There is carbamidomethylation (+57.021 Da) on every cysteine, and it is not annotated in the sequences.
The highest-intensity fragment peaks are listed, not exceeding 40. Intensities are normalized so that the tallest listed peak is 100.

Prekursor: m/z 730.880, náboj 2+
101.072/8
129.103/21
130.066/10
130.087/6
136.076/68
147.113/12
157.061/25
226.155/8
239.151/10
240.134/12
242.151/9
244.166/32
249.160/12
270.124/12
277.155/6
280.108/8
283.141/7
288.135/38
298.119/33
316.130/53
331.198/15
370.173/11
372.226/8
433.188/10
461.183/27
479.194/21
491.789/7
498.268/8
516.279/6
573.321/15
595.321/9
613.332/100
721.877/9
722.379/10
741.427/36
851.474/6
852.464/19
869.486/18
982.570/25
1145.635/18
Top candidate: EWYLQKPGQSPK
Estimated probability: 99%
Modifications: none
Calculated monoisotopic mass: 1459.7460 Da
Share of listed intensity explained: 88%
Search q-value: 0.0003
Peptide ends: one end was not made by the enzyme
Fragment assignments:
101.072,imm(Q)
129.103,y1-H2O
130.087,y1-NH3
136.076,imm(Y)
147.113,y1
226.155,y2-H2O
242.151,internal LQ
244.166,y2
249.160,internal YL-CO
277.155,internal YL
283.141,internal PGQ
288.135,a2
298.119,b2-H2O
316.130,b2
331.198,y3
370.173,internal PGQS
461.183,b3-H2O
479.194,b3
491.789,y9(2+)
498.268,y5-H2O
516.279,y5
573.321,y10(2+)
595.321,y6-H2O
613.332,y6
721.877,prec-H2O(2+)
722.379,prec-H2O(2+) M+1
741.427,y7
851.474,y8-H2O
852.464,y8-NH3
869.486,y8
982.570,y9
1145.635,y10

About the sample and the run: enzyme=trypsin. The spectra come from Q Exactive HF, and fragmentation was by HCD.